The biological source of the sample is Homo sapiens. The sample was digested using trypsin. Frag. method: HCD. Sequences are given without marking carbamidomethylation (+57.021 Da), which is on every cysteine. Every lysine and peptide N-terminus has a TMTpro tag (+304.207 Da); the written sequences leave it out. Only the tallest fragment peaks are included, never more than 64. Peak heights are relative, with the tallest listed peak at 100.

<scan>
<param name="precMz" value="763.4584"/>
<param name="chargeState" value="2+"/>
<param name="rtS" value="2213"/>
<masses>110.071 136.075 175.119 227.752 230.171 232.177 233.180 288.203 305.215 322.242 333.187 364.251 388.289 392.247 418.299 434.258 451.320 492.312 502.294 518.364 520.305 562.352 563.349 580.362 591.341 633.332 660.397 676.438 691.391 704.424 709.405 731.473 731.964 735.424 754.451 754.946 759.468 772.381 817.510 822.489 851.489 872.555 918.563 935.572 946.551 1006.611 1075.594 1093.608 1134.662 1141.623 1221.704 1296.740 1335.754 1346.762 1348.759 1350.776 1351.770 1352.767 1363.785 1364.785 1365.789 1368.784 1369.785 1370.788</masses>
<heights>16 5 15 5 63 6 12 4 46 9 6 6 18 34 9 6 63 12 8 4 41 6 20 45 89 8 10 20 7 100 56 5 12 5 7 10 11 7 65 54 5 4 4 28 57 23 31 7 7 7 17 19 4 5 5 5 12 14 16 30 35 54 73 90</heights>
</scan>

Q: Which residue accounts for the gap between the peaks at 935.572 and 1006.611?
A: With a residue mass of 71.037, alanine (A) matches the gap of 71.039.

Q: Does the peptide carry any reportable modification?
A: No.

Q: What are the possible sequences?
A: SQALLEEK (0.99)

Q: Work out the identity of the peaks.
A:
| m/z | ion |
|---|---|
| 451.32 | y1 |
| 580.36 | y2 |
| 709.41 | y3 |
| 822.49 | y4 |
| 935.57 | y5 |
| 1006.61 | y6 |
| 1134.66 | y7 |
| 392.25 | b1 |
| 520.31 | b2 |
| 591.34 | b3 |
| 704.42 | b4 |
| 817.51 | b5 |
| 946.55 | b6 |
| 1075.59 | b7 |
| 562.35 | y2-H2O |
| 691.39 | y3-H2O |
| 502.29 | b2-H2O |
| 364.25 | a1 |
| 492.31 | a2 |
| 563.35 | a3 |
| 918.56 | a6 |
| 754.45 | precursor-H2O++ |
| 754.95 | precursor-NH3++ |
| 305.22 | tag ion |

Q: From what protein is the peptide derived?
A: Sodium channel and clathrin linker 1 (SCLT1, Q96NL6), residues 348 to 355.